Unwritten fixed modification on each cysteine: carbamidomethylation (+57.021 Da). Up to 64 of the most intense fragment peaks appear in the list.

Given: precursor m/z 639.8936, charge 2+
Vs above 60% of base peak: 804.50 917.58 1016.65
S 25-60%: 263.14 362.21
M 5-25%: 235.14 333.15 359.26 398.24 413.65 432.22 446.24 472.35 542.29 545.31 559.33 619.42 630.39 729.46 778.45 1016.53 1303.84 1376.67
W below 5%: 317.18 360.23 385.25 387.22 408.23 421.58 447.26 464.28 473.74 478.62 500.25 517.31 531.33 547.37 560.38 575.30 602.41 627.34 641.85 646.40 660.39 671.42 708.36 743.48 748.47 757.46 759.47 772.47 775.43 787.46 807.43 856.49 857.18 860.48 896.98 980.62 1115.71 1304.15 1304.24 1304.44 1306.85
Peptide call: YVVLGQFLVLK (0.99)
Modifications: none
Calculated mass: 1277.7747 Da
Mass error: -1.6 ppm
Explained intensity: 65%
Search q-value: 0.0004
Protein: Barrier-to-autointegration factor (Banf1, O54962)
Species: Mus musculus
Measured neutral mass: 1277.773 Da
Order not shown by the fragments: G5-Q6, V9-K11
Fragment annotation:
ion	m/z
a2	235.14
b2	263.14
internal GQF	333.15
y3	359.26
internal FLV	360.23
b3	362.21
internal VLGQ	398.24
internal LGQF	446.24
y4	472.35
y5	619.42
y7-NH3	787.46
y7	804.50
b7	807.43
y8	917.58
y9	1016.65
y10	1115.71

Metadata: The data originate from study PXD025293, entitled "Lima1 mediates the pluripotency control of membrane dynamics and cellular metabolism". Sample source (organism): Mus musculus. Sample details: treatment: proximity-dependent biotinylation of Lima1 interactors; extract: anti-biotin antibody enrichment of biotinylated peptides. Proteolysis was carried out with trypsin. Mass spectrometer used: timsTOF Pro. Fragment m/z values are singly charged equivalents where a charge could be assigned, and as recorded otherwise.